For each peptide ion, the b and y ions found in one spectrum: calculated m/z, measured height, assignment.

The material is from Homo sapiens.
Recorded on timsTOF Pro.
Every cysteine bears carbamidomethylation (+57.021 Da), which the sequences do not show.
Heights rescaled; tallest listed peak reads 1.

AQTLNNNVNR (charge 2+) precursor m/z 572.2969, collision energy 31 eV
528.278 0.57 = b(5)
616.316 0.57 = y(5)
730.359 1.00 = y(6)
843.443 0.54 = y(7)
944.491 0.32 = y(8)

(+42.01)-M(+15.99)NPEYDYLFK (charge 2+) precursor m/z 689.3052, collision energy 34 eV
190.053 0.61 = b(1)
407.265 1.00 = y(3)
530.192 0.40 = b(4)
570.329 0.53 = y(4)
685.356 0.42 = y(5)
693.255 0.17 = b(5)
848.419 0.67 = y(6)
977.461 0.32 = y(7)
1074.514 0.71 = y(8)
1188.557 0.42 = y(9)

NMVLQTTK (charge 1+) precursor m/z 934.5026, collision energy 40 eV
246.091 0.74 = b(2)
345.159 1.00 = b(3)
349.208 0.60 = y(3)
458.243 0.28 = b(4)
477.267 0.61 = y(4)
586.302 0.67 = b(5)
590.351 0.71 = y(5)
687.349 0.86 = b(6)
820.460 0.37 = y(7)

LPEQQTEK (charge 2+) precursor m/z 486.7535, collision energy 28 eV
377.203 0.75 = y(3)
505.262 0.53 = y(4)
596.304 0.33 = b(5)
633.320 0.61 = y(5)
762.363 0.75 = y(6)
859.416 1.00 = y(7)

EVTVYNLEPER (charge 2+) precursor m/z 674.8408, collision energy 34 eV
330.166 0.43 = b(3)
401.214 0.52 = y(3)
429.234 0.29 = b(4)
530.257 0.46 = y(4)
592.298 0.43 = b(5)
643.341 0.33 = y(5)
757.384 0.86 = y(6)
819.425 0.56 = b(7)
920.447 1.00 = y(7)
948.467 0.25 = b(8)
1019.516 0.46 = y(8)
1120.563 0.31 = y(9)

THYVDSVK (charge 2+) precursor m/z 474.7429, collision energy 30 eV
239.114 0.53 = b(2)
402.177 0.92 = b(3)
448.240 0.80 = y(4)
501.246 0.65 = b(4)
547.309 0.47 = y(5)
616.273 0.87 = b(5)
703.305 0.67 = b(6)
710.372 1.00 = y(6)
802.373 0.85 = b(7)
847.431 0.61 = y(7)

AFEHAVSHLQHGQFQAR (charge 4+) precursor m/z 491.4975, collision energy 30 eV
374.215 0.47 = y(3)
422.215 0.63 = y(7) 2+
485.214 0.12 = b(4)
521.283 0.51 = y(4)
556.251 0.65 = b(5)
649.342 0.43 = y(5)
654.831 0.56 = y(11) 2+
655.320 0.47 = b(6)
657.821 0.50 = b(12) 2+
706.363 1.00 = y(6)
739.884 0.83 = y(13) 2+
742.352 0.37 = b(7)
808.414 0.50 = y(14) 2+
843.422 0.67 = y(7)
879.411 0.83 = b(8)
971.481 0.40 = y(8)
1084.565 0.70 = y(9)

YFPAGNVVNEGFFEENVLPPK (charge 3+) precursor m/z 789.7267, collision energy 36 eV
454.302 0.51 = y(4)
479.229 0.44 = b(4)
536.787 1.00 = y(9) 2+
650.293 0.49 = b(6)
667.414 0.57 = y(6)
796.456 0.86 = y(7)
1091.516 0.19 = b(10)
1276.657 0.43 = y(11)

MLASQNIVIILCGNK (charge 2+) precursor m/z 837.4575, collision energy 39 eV
261.156 0.28 = y(2)
316.169 0.40 = b(3)
318.177 0.80 = y(3)
478.208 0.36 = y(4)
531.260 0.04 = b(5)
591.292 0.49 = y(5)
645.302 0.26 = b(6)
704.376 1.00 = y(6)
758.387 0.52 = b(7)
817.460 0.39 = y(7)
857.455 0.42 = b(8)
916.528 0.59 = y(8)
970.539 0.29 = b(9)
1029.613 0.32 = y(9)
1083.623 0.10 = b(10)
1143.655 0.39 = y(10)
1196.707 0.28 = b(11)
1356.738 0.20 = b(12)
1358.746 0.42 = y(12)
1429.783 0.15 = y(13)